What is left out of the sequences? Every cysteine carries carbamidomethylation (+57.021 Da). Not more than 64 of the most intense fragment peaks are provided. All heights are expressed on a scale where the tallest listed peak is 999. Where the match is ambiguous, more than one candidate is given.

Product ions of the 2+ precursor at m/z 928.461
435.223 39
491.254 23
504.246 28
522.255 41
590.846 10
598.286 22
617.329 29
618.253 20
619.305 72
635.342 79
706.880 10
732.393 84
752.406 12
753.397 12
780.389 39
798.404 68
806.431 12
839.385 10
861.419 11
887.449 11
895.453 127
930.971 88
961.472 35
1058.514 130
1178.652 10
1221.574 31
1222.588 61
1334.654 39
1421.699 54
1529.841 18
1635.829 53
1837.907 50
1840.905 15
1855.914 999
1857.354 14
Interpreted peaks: 491.254: y4, 619.305: y5, 732.393: y6, 895.453: y7, 1058.514: y8, 1221.574: y9, 1334.654: y10, 1421.699: y11, 1635.829: y12, 435.223: b3, 522.255: b4, 635.342: b5, 798.404: b6, 961.472: b7, 504.246: b4-H2O, 617.329: b5-H2O, 780.389: b6-H2O, 1855.914: precursor
First choice: YGK[hydroxyisobutyryl]SLYYYIQQDTK (0.90)
Modifications: hydroxyisobutyrylation on K3; Monoisotopic mass: 1854.9040 Da; Explained intensity: 84%; Bond coverage: 9 of 13; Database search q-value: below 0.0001; Species: Mus musculus; Measured neutral mass: 1854.907 Da; Stretches of unproven order: Y1-G2, Q11-K14

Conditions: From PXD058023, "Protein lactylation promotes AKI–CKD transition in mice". Source organism: Mus musculus. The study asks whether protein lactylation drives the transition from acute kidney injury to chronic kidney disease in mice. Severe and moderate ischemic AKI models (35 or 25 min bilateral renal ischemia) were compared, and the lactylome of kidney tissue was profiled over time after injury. Conditions of this sample: material: kidney. Protein cleavage by trypsin. Recorded on timsTOF Pro. The software merged each recognised isotope cluster into one peak at charge 1.